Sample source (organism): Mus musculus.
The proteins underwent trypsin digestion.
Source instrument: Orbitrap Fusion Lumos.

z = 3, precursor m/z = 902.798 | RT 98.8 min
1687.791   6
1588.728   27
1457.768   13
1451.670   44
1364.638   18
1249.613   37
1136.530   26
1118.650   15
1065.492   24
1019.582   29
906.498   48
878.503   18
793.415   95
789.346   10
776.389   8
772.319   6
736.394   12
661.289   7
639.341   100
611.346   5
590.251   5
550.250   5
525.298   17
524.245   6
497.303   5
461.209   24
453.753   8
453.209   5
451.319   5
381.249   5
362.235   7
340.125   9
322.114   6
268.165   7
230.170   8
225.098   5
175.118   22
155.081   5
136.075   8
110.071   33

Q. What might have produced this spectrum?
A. (+304.21)-GYNPGLLVHSDLAYLQAEGGGDR, probability 99%

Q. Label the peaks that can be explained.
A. 639.341: b3, 793.415: b5, 906.498: b6, 1451.670: y14, 1249.613: y12, 110.071: imm H, 1019.582: b7, 1588.728: y15, 1136.530: y11, 1065.492: y10, 461.209: y5, 175.118: y1, 878.503: a6, 1364.638: y13, 525.298: b2, 1118.650: b8, 1457.768: b11, 736.394: b4, 789.346: y8, 340.125: internal-HSD, 136.075: imm Y, 776.389: b5-NH3, 661.289: y7, 362.235: b1, 268.165: internal-PGL, 322.114: internal-HSD-H2O, 1687.791: y16, 772.319: y8-NH3, 524.245: y10-H2O²⁺, 155.081: internal-PG, 453.209: internal-HSDL, 497.303: a2, 225.098: internal-HS, 611.346: a3, 381.249: internal-PGLL, 590.251: y6